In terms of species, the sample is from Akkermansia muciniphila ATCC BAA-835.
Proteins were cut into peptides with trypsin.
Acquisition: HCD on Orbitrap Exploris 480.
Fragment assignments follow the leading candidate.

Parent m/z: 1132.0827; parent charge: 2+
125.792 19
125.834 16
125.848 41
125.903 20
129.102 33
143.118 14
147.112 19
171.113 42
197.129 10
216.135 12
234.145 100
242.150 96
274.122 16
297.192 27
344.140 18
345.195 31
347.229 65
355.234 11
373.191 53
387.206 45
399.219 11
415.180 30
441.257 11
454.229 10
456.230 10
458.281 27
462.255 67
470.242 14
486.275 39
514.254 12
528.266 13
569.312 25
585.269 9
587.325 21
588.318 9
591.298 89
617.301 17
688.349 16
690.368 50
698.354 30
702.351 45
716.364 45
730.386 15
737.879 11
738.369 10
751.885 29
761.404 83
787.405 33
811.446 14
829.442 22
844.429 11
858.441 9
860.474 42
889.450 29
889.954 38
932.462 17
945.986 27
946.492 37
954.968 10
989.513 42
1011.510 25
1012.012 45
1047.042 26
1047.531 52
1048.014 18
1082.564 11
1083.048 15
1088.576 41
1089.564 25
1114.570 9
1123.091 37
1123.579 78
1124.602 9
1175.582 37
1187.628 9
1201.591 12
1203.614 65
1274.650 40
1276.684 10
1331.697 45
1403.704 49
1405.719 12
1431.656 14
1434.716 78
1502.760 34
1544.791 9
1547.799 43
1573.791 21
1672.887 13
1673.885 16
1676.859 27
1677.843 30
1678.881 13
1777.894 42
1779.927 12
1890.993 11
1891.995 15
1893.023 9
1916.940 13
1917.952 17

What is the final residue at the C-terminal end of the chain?
Lysine (K)

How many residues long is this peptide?
21 amino acid residues.

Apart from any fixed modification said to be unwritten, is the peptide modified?
No modifications to list.

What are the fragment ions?
y2+ 234.145; b3+ 242.150; y5+ 591.298; y7+ 761.404; y13+ 1434.716; precursor-NH3++ 1123.579; y4+ 462.255; y3+ 347.229; y11+ 1203.614; b4+ 373.191; y6+ 690.368; b13+ 1403.704; y18++ isotope 1012.012; b7+ 716.364; b13++ 702.351; y12+ 1331.697; int. AAML 387.206; y14+ 1547.799; b2+ 171.113; y8+ 860.474; y16+ 1777.894; y9+ 989.513; y10+ 1088.576; b12+ 1274.650; b5+ 486.275; y16++ isotope 889.954; precursor-H2O++ 1123.091; y17++ isotope 946.492; b11+ 1175.582; b14+ 1502.760; y1-H2O+ 129.102; b15++ 787.405; a4+ 345.195; b7-H2O+ 698.354; int. AVED 415.180; y16++ 889.450; b14++ 751.885; y17++ 945.986; a5+ 458.281; y15+ 1676.859; y19++ 1047.042; b6-H2O+ 569.312; y18++ 1011.510; b8+ 829.442; b6+ 587.325; b15+ 1573.791; y1+ 147.112; b18+ isotope 1917.952; b9+ 932.462; int. AAM 274.122; b16+ isotope 1673.885; y17+ isotope 1891.995; b8-H2O+ 811.446; a2+ 143.118; b18+ 1916.940; b16+ 1672.887; y2-H2O+ 216.135; y17+ 1890.993

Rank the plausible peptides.
VAAMLTELCKDVEVAVEDISK - 99%

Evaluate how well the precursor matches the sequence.
Error +0.9 ppm vs. calculated m/z 1132.0816.

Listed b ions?
b2, b3, b4, b5, b6, b7, b8, b9, b11, b12, b13, b14, b15, b16 and b18.

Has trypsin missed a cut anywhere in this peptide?
1 found, after K10.